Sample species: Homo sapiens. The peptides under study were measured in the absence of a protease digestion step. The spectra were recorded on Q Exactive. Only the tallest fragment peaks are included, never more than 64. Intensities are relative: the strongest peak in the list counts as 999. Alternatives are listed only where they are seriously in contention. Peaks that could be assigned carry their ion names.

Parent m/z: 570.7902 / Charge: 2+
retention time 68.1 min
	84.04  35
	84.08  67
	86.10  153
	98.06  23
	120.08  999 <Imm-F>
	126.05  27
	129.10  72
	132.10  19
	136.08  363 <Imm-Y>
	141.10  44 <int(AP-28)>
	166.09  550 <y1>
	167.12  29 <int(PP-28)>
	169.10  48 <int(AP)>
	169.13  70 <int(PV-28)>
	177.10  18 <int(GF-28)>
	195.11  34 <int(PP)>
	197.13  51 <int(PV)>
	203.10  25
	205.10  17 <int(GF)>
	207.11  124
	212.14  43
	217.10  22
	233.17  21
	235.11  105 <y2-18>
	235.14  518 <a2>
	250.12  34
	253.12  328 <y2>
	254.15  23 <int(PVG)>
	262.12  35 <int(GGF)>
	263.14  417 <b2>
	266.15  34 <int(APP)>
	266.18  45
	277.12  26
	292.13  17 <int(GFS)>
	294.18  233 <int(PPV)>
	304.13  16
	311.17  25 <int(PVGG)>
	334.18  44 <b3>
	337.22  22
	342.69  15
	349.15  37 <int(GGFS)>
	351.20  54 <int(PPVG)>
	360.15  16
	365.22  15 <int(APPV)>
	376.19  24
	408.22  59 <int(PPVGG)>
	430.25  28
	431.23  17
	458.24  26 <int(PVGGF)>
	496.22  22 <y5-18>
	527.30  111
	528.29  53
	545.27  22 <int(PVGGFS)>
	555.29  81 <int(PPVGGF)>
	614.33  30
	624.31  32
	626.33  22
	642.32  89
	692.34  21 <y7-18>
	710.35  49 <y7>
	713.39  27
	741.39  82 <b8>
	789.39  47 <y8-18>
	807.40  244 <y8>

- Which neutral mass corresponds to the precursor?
  1139.566 Da, where the mass equals 2 times (m/z − 1.00728).

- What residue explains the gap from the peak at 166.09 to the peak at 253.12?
  They sit 87.03 apart, and that matches serine (S) (residue mass 87.03).

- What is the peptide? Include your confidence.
  VYAPPVGGFSF (prob. 99%)

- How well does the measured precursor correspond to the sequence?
  Error in ppm: +0.6 (calculated m/z 570.7898).

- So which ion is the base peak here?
  Peak at m/z 120.08, assigned Imm-F: the immonium ion of phenylalanine.

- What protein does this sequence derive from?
  Proteasome subunit beta type-7 (PSMB7, Q99436), residues 6 to 16.

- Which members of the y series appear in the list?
  y1, y2, y7 and y8.